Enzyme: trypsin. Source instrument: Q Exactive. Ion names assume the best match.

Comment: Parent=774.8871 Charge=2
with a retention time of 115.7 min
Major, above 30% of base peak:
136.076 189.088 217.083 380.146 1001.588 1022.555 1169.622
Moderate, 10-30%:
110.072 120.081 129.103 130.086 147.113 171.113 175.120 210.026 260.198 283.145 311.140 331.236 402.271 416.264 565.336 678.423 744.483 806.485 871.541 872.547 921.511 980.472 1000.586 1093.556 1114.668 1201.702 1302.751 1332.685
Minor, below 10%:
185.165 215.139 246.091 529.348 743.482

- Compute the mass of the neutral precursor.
  By the relation M = (m/z − 1.00728) × 2, M is 1547.760 Da.

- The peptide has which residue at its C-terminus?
  Residue: lysine (K).

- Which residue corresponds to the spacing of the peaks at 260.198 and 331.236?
  The gap is 71.038, which matches alanine (A), residue mass 71.037.

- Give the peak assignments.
    120.08 immonium F
  129.10 y1-H2O
  130.09 y1-NH3
  136.08 immonium Y
  147.11 y1
  189.09 a2
  217.08 b2
  260.20 y2
  283.15 int. YF-CO
  311.14 int. YF
  331.24 y3
  380.15 b3
  402.27 y4
  565.34 y5
  678.42 y6
  806.49 y7
  921.51 y8
  1022.56 y9
  1169.62 y10
  1332.69 y11

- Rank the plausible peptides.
  SEYFTDQLYAALK, 0.90

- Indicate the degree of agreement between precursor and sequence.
  The calculated value is m/z 774.8827, and the resulting error is +5.7 ppm.

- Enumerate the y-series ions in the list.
  y1, y2, y3, y4, y5, y6, y7, y8, y9, y10 and y11.